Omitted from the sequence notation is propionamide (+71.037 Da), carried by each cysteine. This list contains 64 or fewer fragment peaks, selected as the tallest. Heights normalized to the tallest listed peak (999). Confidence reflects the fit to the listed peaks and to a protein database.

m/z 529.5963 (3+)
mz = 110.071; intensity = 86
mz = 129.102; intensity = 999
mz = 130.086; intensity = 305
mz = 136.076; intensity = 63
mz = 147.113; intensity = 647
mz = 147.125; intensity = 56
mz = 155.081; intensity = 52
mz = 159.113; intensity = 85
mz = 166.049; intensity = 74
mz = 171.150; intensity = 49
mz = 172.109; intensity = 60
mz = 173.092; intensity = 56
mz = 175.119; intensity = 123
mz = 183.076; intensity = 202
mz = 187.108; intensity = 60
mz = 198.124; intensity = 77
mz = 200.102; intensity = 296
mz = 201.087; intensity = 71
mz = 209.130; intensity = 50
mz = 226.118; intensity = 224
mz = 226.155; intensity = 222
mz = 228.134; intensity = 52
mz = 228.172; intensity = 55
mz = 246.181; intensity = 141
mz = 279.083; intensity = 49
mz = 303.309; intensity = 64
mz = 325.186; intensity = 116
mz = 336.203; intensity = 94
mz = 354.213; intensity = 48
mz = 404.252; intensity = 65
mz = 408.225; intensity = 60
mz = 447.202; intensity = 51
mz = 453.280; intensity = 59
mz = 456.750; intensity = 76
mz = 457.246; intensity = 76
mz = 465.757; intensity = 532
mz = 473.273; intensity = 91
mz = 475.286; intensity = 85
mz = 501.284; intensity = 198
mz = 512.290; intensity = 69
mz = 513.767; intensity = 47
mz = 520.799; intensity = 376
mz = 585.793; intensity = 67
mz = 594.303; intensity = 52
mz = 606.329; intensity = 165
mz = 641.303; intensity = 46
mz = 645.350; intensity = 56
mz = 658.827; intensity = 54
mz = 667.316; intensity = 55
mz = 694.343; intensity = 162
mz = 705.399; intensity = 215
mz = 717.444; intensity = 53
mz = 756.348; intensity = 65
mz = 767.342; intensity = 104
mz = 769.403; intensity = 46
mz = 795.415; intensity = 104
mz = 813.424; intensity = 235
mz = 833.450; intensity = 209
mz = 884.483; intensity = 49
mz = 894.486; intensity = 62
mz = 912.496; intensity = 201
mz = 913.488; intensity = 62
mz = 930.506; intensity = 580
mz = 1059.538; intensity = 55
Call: AQAEQEEQERLQK, 99%
PTMs: none; Elemental formula: C64H107N21O26; Theoretical neutral mass: 1585.7696 Da; Share of listed intensity explained: 48%; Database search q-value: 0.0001; Organism: Mus musculus
Annotated peaks:
| m/z | ion |
|---|---|
| 129.102 | y1-18 |
| 130.086 | y1-17 |
| 147.113 | y1 |
| 172.109 | a2 |
| 183.076 | b2-17 |
| 200.102 | b2 |
| 456.750 | y7-18^2+ |
| 465.757 | y7^2+ |
| 585.793 | y9-17^2+ |
| 594.303 | y9^2+ |
| 658.827 | y10^2+ |
| 694.343 | y11^2+ |
| 912.496 | y7-18 |
| 930.506 | y7 |
| 1059.538 | y8 |
Apparently also in the isolation window: KPQVMAGTVK (2+, m/z 529.80): b2 226.155, y2 246.181, b3 354.213, y4 404.252, b4 453.280, y5 475.286, y6 606.329, y7 705.399, b8 813.424, y8 833.450

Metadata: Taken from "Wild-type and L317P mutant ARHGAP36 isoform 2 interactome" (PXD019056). organism=Mus musculus. Experimental condition: strain: NIH-3T3; material: fibroblast cells; treatment: retroviral transduction of ARHGAP36-LAP; time: 24 hours after transduction; medium: DMEM with 10% calf serum; extract: LAP tandem affinity purification (anti-GFP and S-protein beads), on-bead digest. The digest was prepared with trypsin.